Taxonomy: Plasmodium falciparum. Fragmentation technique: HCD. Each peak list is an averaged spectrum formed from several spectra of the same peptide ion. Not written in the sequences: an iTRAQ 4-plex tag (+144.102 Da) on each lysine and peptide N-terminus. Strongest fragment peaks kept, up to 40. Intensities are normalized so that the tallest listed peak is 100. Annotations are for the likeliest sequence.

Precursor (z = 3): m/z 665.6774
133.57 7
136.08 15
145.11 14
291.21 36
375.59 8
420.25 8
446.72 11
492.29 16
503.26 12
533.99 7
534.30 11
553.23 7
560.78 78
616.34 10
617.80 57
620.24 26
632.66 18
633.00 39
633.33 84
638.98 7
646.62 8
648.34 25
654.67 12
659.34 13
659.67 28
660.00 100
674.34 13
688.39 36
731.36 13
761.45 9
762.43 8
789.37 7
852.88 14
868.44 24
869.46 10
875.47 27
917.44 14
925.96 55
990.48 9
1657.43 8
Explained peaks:
| m/z | ion |
|---|---|
| 291.21 | y1 +K |
| 420.25 | y2 +E |
| 534.30 | y3 +N |
| 648.34 | y4 +N |
| 875.47 | y6 +NI |
| 990.48 | y7 +D |
| 688.39 | y9^2 +KI |
| 868.44 | y12^2 +MND |
| 620.24 | b4 |
| 446.72 | b5^2 +K |
| 503.26 | b6^2 +I |
| 560.78 | b7^2 +D |
| 617.80 | b8^2 +N |
| 674.34 | b9^2 +I |
| 731.36 | b10^2 +N |
| 659.67 | precursor-H2O^3 |
| 660.00 | precursor-NH3^3 |
| 616.34 | int(DKID) |
| 145.11 | intact tag |
Potential peptides: {"DMNDKIDNINNEK": "99%"}
Monoisotopic mass: 1994.0104 Da; Share of listed intensity explained: 59%; Bond coverage: 10 of 12; Order not fixed by the main ion series: M2-D4